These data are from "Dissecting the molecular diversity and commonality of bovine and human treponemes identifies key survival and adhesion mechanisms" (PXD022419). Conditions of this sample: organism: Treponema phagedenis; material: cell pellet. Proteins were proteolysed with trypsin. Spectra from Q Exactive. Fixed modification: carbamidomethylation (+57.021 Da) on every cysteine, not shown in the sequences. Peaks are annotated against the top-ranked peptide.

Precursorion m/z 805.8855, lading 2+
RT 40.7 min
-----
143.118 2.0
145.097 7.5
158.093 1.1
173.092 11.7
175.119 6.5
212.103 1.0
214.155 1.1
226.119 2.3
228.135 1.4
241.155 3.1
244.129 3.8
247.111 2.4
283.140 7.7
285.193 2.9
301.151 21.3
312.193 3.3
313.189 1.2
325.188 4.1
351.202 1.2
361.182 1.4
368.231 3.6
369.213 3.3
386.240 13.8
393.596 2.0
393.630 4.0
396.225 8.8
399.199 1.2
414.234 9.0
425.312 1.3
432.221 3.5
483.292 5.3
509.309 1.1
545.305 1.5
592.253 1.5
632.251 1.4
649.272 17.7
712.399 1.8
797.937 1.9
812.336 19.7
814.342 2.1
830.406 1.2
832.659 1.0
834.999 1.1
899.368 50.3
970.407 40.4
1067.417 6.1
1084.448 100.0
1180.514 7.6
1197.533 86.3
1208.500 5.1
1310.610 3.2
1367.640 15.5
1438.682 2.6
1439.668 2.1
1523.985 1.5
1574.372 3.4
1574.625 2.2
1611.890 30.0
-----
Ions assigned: y1+ +R = 175.12 | y3+ +GE = 361.18 | y4+ +A = 432.22 | y5+ +C = 592.25 | y6+ +G = 649.27 | y7+ +Y = 812.34 | y8+ +S = 899.37 | y9+ +A = 970.41 | y10+ +N = 1084.45 | y11+ +I = 1197.53 | y12+ +I = 1310.61 | y13+ +G = 1367.64 | y14+ +A = 1438.68 | b2+ +TA = 173.09 | b3+ +A = 244.13 | b4+ +G = 301.15 | b5+ +I = 414.23 | b8+ +INA = 712.40 | y1-NH3+ = 158.09 | y6-NH3+ = 632.25 | y10-NH3+ = 1067.42 | y11-NH3+ = 1180.51 | b3-H2O+ = 226.12 | b4-H2O+ = 283.14 | b5-H2O+ = 396.23 | b6-H2O+ = 509.31 | a2+ = 145.10 | a5+ = 386.24 | internal-IN = 228.14 | internal-AAGI = 313.19
Assignment: TAAGIINASYGCAGER, very strong, 99%
Molecular formula: C66H107N21O24S | Calculated mass: 1609.7519 Da | Mass error: +2.8 ppm | Source protein: CoA-acylating methylmalonate-semialdehyde dehydrogenase (iolA, A0A0B7GY41) | Location: 269-284 | Observed mass: 1609.756 Da | Stretches of unproven order: T1-A2, G14-E15